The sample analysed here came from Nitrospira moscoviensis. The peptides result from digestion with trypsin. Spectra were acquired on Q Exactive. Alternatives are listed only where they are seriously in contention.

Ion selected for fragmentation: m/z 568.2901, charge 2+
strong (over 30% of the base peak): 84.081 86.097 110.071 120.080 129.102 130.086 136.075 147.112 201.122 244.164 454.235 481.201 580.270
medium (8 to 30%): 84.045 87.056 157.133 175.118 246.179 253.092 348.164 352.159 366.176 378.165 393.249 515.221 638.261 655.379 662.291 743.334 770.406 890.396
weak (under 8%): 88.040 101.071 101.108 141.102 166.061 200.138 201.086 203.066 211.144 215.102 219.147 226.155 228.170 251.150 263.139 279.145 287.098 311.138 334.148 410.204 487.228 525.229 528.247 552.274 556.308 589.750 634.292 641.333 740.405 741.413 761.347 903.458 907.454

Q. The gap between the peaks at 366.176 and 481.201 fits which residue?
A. Observed difference: 115.025. Matching residue: aspartate (D). Residue mass: 115.027.

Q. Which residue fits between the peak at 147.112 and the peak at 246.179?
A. The difference is 99.067, which corresponds to valine (V), residue mass 99.068.

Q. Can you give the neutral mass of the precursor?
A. Mass (neutral) 1134.566 Da, computed as (m/z − 1.00728) × 2.

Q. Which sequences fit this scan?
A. DIHDVYFVK
Posterior probability: 99%
Also possible: none close

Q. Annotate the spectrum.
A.
- 110.071: immonium H
- 147.112: y1
- 129.102: y1-18
- 201.122: a2
- 130.086: y1-17
- 86.097: immonium L/I
- 120.080: immonium F
- 84.081: immonium K-17
- 454.235: y7(2+)
- 580.270: b5
- 136.075: immonium Y
- 481.201: b4
- 253.092: int(HD)
- 743.334: b6
- 366.176: b3
- 246.179: y2
- 378.165: int(DVY)
- 515.221: int(HDVY)
- 770.406: y6
- 393.249: y3
- 352.159: int(HDV)
- 348.164: b3-18
- 655.379: y5
- 890.396: b7
- 556.308: y4
- 525.229: int(DVYF)
- 552.274: a5
- 251.150: int(IH)
- 907.454: y7
- 410.204: int(VYF)
- 311.138: int(YF)
- 101.108: immonium K
- 215.102: int(DV)
- 228.170: y2-18
- 88.040: a1
- 263.139: int(VY)

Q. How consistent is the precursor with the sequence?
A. Calculated m/z 568.2928 implies an error of -4.7 ppm.

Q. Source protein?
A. Phenylalanine--tRNA ligase alpha subunit (pheS, A0A0K2G826), residues 306 to 314.

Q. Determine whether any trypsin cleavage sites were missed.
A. It has none.